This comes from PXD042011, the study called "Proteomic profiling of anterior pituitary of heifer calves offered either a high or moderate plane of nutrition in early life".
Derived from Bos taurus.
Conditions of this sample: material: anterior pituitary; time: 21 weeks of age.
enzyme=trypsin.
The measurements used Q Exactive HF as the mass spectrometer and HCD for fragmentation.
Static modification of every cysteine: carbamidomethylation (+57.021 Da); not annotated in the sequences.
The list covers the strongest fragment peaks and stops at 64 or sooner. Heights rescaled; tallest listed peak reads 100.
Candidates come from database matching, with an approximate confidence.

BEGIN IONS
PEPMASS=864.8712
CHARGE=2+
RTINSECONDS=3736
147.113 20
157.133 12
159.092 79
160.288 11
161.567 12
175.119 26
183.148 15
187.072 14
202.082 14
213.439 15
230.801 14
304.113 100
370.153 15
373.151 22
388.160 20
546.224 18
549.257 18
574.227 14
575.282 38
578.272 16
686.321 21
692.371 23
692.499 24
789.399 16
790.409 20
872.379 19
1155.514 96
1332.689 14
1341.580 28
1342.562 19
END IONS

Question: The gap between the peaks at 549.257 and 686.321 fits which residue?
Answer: Difference 137.064, in line with histidine (H) (residue mass 137.059).

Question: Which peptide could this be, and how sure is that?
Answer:
#1 NSWGEPWGEHGWMR (99%)

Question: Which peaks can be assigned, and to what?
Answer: imm(W) (159.092), y1 (175.119), int. GE (187.072), b2 (202.082), b3-H2O (370.153), int. WGE (373.151), b3 (388.160), y4 (549.257), b5 (574.227), y5 (686.321), y7 (872.379), y9 (1155.514), y11 (1341.580)

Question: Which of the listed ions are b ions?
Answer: b2, b3 and b5.

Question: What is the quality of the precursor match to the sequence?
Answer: Calculated m/z: 864.8704; error: +0.9 ppm.

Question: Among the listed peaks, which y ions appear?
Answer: y1, y4, y5, y7, y9 and y11.

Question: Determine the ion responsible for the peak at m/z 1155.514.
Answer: The peak at m/z 1155.514 is assigned to y9, which represents the last 9 residues (PWGEHGWMR), charge 1+.